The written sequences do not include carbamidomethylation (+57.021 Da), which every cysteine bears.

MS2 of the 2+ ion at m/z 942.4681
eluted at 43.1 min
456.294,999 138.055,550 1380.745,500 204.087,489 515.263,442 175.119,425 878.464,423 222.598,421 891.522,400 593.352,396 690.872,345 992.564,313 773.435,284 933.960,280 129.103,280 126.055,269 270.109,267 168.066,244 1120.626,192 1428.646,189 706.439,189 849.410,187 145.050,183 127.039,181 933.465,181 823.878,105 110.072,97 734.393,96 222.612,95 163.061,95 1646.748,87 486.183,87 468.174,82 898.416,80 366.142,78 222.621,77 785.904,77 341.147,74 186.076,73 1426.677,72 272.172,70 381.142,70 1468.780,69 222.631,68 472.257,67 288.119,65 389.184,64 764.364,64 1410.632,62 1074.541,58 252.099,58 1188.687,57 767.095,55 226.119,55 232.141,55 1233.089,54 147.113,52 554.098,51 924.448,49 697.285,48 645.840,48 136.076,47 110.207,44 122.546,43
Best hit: EGTESPYQTGQLHPAIR
Match confidence: 99%
Runners-up: none
Chemical formula: C81H126N24O28
Precursor mass error: +2.3 ppm
Protein: Receptor-type tyrosine-protein phosphatase kappa (PTPRK, Q15262)
Position in protein: 852-868
Precursor neutral mass: 1882.922 Da
Order taken from the database: E1-T3, P6-Y7, G10-Q11, P14-I16
Peak labels: 456.294 is y4, 1380.745 is y12, 175.119 is y1, 891.522 is y8, 593.352 is y5, 690.872 is y12++, 992.564 is y9, 933.960 is precursor-NH3++, 270.109 is b3-H2O, 1120.626 is y10, 1428.646 is b13, 706.439 is y6, 933.465 is precursor-H2O++, 110.072 is Imm-H, 734.393 is y13++, 486.183 is b5-H2O, 288.119 is b3, 389.184 is int. PYQ, 1410.632 is b13-H2O, 136.076 is Imm-Y

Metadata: Species sampled: Homo sapiens. Ions fragmented via HCD.